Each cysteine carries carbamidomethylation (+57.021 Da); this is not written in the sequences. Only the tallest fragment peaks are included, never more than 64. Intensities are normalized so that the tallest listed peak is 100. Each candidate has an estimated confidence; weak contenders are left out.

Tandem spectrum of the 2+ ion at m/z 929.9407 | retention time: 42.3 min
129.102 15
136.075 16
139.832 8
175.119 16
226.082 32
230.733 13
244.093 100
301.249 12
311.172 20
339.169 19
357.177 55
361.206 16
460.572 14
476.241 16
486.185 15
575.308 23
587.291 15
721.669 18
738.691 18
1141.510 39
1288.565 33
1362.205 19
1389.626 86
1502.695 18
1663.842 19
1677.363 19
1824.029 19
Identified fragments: {"y3 +DVK": 361.206, "y4 +D": 476.241, "y5 +V": 575.308, "y10": 1141.510, "y11 +F": 1288.565, "y12 +T": 1389.626, "y13 +I": 1502.695, "b2 +EN": 244.093, "b3 +I": 357.177, "y1-H2O": 129.102, "b2-H2O": 226.082, "b3-H2O": 339.169, "imm. Y": 136.075}
Assignment: ENIITFSSNDYVDDVK
How sure: confident
Modified residues: none | Molecular formula: C81H123N19O31 | Intensity explained: 68% | Bond coverage: 8 of 15 | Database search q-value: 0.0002 | Source protein: inorganic diphosphatase (ANACAC_00651, B0MAS5) | Neutral mass: 1857.867 Da

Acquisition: The study's record names Anaerostipes caccae and Pseudoramibacter alactolyticus. Conditions of this sample: material: cells; time: mid-exponential phase. Proteolysis: trypsin. Note that the data were acquired on Q Exactive with HCD fragmentation.